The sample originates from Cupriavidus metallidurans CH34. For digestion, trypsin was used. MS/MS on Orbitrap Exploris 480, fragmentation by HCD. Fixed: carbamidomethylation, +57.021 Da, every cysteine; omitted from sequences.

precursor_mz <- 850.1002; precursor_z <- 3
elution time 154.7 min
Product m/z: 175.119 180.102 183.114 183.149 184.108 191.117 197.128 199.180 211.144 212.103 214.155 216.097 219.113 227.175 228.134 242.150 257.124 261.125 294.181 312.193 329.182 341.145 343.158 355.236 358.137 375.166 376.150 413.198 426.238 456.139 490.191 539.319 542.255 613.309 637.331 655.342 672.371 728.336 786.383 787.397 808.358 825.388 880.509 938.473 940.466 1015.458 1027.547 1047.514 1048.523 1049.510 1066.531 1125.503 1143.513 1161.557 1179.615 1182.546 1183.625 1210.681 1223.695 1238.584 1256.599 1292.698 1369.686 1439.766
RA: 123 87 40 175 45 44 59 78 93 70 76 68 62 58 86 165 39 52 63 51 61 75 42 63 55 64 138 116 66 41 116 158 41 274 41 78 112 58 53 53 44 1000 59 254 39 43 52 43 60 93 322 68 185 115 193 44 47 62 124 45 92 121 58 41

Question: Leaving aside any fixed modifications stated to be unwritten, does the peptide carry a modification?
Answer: No modifications to list.

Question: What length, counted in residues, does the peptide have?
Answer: Number of residues: 25.

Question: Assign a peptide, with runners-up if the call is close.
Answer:
1. GAVGADALMGDGAGILIQIPDQFYR [99%]

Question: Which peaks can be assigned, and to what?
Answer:
mz,ion
175.119,y1
613.309,y4
728.336,y5
825.388,y6
413.198,y6²⁺
938.473,y7
1066.531,y8
1179.615,y9
1292.698,y10
228.134,b3
542.255,b7
655.342,b8
786.383,b9
1015.458,b12
1143.513,b14
1256.599,b15
1369.686,b16
808.358,y6-NH3
1048.523,y8-H2O
1049.510,y8-NH3
637.331,b8-H2O
1125.503,b14-H2O
1238.584,b15-H2O
183.149,int IP-CO
199.180,int IL-CO
211.144,int IP
214.155,int IQ-CO
227.175,int IL
242.150,int IQ
341.145,int PDQ
343.158,int VGAD
355.236,int LIQ

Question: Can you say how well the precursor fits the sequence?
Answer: The computed m/z is 850.1003; the error is therefore -0.2 ppm.

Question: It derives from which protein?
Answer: Glutamate synthase [NADPH] large chain (gltB, Q1LI91), residues 104 to 128.

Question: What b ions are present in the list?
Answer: b3, b7, b8, b9, b12, b14, b15 and b16.

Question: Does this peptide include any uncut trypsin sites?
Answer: None present.